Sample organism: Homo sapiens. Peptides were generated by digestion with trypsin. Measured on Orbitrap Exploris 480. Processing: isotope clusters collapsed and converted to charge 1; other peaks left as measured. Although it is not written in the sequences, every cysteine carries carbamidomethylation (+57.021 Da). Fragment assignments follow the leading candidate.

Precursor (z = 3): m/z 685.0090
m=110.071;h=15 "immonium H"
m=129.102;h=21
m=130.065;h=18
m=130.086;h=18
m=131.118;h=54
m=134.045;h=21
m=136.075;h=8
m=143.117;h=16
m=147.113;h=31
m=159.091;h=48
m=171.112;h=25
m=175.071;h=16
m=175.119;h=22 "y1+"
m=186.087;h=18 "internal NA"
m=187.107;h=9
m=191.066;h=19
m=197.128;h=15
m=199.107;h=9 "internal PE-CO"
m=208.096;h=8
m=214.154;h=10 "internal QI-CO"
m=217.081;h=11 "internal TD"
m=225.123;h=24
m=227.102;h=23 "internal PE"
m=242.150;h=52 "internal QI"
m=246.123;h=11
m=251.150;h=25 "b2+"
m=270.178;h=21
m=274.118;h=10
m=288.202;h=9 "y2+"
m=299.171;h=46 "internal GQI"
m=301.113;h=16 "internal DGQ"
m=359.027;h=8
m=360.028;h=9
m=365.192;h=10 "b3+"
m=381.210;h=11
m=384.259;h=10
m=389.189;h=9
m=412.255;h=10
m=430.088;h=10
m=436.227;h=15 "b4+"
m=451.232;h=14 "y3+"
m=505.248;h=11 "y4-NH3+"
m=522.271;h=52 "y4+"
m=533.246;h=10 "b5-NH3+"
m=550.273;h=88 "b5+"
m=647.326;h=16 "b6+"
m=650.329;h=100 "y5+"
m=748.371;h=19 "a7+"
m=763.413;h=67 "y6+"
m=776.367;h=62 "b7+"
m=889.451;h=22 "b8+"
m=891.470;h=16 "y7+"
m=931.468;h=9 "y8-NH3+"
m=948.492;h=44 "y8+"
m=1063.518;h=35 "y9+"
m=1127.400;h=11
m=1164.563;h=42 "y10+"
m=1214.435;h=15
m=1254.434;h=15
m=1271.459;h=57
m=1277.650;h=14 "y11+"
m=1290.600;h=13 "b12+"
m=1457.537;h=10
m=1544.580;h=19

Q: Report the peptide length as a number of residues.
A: A total of 18 residues.

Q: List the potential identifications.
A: IHNANPELTDGQIQAM(+31.99)LR
How sure: 90%

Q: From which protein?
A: Acetyl-CoA carboxylase 1 (ACACA, Q13085), residues 2232 to 2249.

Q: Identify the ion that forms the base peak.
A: m/z 650.329 is identified as y5+, representing the last 5 residues (QAMLR), charge 1+.

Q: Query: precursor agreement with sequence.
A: The calculated m/z equals 685.0092; accordingly, the error equals -0.3 ppm.